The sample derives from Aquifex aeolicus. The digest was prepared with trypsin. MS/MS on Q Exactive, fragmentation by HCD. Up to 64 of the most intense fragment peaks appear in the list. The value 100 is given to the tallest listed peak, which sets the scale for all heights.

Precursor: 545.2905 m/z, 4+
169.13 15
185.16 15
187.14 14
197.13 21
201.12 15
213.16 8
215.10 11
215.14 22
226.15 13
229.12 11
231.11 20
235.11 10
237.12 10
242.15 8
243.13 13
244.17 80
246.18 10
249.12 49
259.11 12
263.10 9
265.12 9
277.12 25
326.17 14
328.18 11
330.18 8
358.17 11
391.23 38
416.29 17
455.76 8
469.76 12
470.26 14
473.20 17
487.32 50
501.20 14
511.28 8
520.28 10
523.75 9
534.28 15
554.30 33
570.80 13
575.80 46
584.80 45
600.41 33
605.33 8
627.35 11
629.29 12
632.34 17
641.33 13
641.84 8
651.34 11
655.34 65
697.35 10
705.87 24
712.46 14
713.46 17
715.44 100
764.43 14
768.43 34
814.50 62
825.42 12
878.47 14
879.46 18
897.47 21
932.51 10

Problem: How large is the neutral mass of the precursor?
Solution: 2177.133 Da, calculated as (m/z − 1.00728) × 4.

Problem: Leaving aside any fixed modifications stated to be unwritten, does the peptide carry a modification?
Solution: No reportable modification.

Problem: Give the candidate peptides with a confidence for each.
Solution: NRDDKPVLETIEITYFPK
Reliability: 0.99
Alternative assignments: -

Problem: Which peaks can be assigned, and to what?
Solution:
m/z 226.15: y2-H2O
m/z 244.17: y2
m/z 391.23: y3
m/z 469.76: b8++
m/z 501.20: b4
m/z 534.28: b9++
m/z 554.30: y4
m/z 575.80: b10-H2O++
m/z 584.80: b10++
m/z 632.34: b11-H2O++
m/z 655.34: y5
m/z 697.35: b12-NH3++
m/z 705.87: b12++
m/z 768.43: y6
m/z 825.42: b7
m/z 879.46: y7-H2O
m/z 897.47: y7

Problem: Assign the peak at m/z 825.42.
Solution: The peak at m/z 825.42 is b7: the first 7 residues (NRDDKPV), charge 1+.

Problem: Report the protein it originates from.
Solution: HupH hydrogenase expression protein C-terminal domain-containing protein (aq_669, O66900), residues 80 to 97.

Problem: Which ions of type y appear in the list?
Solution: y2, y3, y4, y5, y6 and y7.